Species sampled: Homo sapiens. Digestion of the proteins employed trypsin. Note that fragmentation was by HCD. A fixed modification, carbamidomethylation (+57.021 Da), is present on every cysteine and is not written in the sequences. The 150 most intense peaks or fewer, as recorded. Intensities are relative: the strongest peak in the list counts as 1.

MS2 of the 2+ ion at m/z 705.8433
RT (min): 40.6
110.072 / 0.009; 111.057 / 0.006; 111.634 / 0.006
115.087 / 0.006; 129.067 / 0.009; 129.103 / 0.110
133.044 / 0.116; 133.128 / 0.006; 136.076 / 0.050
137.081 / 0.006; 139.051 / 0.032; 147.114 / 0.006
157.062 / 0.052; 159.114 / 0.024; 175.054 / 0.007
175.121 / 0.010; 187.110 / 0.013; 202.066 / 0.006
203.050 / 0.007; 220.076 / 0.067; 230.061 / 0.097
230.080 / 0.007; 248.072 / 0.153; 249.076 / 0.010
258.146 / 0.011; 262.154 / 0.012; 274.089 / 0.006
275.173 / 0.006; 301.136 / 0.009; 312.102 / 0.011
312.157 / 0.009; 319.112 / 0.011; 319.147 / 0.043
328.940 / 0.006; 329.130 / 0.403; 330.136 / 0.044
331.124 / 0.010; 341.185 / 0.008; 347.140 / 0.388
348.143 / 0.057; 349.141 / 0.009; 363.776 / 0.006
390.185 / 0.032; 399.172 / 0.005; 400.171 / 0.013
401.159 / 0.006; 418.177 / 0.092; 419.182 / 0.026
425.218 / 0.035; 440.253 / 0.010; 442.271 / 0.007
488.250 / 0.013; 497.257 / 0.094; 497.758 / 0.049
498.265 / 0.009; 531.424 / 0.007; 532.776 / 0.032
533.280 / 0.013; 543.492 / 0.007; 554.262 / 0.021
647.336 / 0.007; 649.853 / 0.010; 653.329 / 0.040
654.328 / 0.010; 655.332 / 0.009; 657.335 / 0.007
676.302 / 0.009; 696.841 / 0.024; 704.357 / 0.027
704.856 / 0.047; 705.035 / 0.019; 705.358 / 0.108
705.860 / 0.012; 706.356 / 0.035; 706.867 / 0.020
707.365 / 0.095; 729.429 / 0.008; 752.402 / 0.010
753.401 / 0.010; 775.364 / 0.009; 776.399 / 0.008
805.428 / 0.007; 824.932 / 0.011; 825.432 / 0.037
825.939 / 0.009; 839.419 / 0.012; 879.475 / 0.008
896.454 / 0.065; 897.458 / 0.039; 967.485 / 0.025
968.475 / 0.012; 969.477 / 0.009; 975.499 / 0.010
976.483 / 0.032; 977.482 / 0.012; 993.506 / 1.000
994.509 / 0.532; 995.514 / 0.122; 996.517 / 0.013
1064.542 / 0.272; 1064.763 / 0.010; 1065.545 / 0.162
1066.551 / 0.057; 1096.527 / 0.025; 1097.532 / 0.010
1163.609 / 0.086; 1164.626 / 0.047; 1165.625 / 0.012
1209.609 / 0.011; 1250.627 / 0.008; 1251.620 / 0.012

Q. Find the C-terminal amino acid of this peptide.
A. That is arginine (R).

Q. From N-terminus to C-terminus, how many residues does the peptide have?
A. Its length is 13 residues.

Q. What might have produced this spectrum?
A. CSVAPGSVVEYSR
Conf.: almost certain

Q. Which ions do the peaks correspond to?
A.
175.121	y1
262.154	y2
425.218	y3
554.262	y4
653.329	y5
752.402	y6
896.454	y8
993.506	y9
497.257	y9^2
1064.542	y10
532.776	y10^2
1163.609	y11
248.072	b2
347.140	b3
418.177	b4
975.499	y9-H2O
976.483	y9-NH3
488.250	y9-H2O^2
230.061	b2-H2O
329.130	b3-H2O
400.171	b4-H2O
133.044	a1
220.076	a2
319.147	a3
390.185	a4
696.841	precursor-H2O^2
159.114	int SV-CO
187.110	int SV
258.146	int SVA
341.185	int PGSV
440.253	int PGSVV
136.076	immonium Y
137.081	immonium Y+i
249.076	b2+i
330.136	b3-H2O+i
348.143	b3+i
419.182	b4+i
497.758	y9^2+i
498.265	y9^2+2i
533.280	y10^2+i
654.328	y5+i
655.332	y5+2i
897.458	y8+i
977.482	y9-NH3+i
994.509	y9+i
995.514	y9+2i
996.517	y9+3i
1065.545	y10+i
1066.551	y10+2i

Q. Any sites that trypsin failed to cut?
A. None.

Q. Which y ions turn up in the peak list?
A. y1, y2, y3, y4, y5, y6, y8, y9, y10 and y11.

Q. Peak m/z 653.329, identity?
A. The signal at m/z 653.329 is annotated y5: the last 5 residues (VEYSR), charge 1+.

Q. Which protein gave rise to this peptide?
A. Fucose-1-phosphate guanylyltransferase (FPGT, O14772), residues 424 to 436.